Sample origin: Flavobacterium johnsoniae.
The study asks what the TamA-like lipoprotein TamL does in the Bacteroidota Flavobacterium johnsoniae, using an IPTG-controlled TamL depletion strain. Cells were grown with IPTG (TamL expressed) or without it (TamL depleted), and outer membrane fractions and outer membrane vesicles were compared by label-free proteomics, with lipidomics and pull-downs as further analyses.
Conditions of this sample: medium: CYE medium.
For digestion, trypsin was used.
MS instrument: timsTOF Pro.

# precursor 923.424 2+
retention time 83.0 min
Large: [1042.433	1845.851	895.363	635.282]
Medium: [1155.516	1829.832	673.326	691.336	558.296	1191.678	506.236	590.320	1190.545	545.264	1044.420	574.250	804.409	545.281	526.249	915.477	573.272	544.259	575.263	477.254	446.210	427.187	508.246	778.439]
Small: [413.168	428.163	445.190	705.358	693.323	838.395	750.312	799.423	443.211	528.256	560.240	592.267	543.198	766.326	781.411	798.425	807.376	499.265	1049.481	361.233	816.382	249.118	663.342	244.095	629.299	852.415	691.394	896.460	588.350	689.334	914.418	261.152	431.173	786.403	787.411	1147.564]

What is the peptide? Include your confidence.
VDLDTFLFEMENMNK [99%]

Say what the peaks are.
  1042.433 y8
  895.363 y7
  635.282 y5
  1155.516 y9
  673.326 b6-H2O
  691.336 b6
  506.236 y4
  804.409 b7
  526.249 b5-H2O
  544.259 b5
  445.190 int DLDT
  693.323 y11-H2O++
  443.211 b4
  766.326 y6
  807.376 y13-H2O++
  816.382 y13++
  914.418 precursor-H2O++
  261.152 y2
  786.403 b7-H2O
  787.411 b7-H2O isotope

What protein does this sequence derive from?
Tellurite resistance protein TerB (SAMN05444388_11152, A0A1M5TAX4), residues 129 to 143 (other genes whose proteins hold it: 1).

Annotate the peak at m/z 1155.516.
m/z 1155.516 is due to y9, that is, the last 9 residues (LFEMENMNK), charge 1+.

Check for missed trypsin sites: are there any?
No, none.